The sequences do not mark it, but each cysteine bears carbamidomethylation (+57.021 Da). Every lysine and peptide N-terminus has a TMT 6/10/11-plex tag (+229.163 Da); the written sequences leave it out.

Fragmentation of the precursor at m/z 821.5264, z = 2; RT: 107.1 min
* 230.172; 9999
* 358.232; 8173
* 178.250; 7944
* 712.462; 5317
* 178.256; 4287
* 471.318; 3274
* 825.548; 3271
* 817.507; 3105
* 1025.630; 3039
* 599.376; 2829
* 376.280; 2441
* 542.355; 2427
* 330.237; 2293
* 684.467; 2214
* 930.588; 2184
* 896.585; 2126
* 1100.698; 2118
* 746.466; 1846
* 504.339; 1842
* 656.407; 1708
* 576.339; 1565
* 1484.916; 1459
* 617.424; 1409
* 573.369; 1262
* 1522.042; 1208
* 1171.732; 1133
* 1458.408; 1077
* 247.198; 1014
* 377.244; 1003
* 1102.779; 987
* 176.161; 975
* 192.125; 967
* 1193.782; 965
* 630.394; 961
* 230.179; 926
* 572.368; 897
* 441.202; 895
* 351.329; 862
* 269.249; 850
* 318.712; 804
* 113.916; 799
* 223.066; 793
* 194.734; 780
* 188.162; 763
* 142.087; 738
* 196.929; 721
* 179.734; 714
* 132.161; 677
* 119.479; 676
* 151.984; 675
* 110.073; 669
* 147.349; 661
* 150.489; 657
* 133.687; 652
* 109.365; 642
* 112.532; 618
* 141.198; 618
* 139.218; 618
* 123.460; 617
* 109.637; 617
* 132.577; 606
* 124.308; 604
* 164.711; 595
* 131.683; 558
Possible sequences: {"QIAGLIAEIQK": "99%"}
Monoisotopic mass: 1641.0231 Da
Share of listed intensity explained: 56%
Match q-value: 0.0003
Taxon: Desulfitobacterium hafniense
Precursor neutral mass: 1641.038 Da
Fragment assignments: 230.172 cleaved tag, 330.237 a1, 358.232 b1, 376.280 y1, 471.318 b2, 504.339 y2, 542.355 b3, 599.376 b4, 617.424 y3, 684.467 a5, 712.462 b5, 746.466 y4, 817.507 y5, 825.548 b6, 896.585 b7, 930.588 y6, 1025.630 b8, 1100.698 y8, 1171.732 y9

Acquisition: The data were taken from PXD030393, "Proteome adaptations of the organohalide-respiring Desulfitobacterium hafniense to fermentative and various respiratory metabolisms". Derived from Desulfitobacterium hafniense DCB-2. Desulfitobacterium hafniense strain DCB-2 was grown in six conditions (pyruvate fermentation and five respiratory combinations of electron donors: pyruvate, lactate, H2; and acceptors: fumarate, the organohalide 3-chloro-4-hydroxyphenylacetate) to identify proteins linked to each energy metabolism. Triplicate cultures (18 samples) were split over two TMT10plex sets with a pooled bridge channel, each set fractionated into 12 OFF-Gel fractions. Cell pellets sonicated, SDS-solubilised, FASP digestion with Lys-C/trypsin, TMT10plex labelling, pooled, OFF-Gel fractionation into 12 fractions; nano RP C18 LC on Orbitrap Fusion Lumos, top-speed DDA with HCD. The sample: strain: DCB-2; material: cells; extract: OFF-Gel peptide fraction; fraction: 05. Proteins were proteolysed with trypsin. Mass spectrometer Orbitrap Fusion Lumos, fragmentation HCD.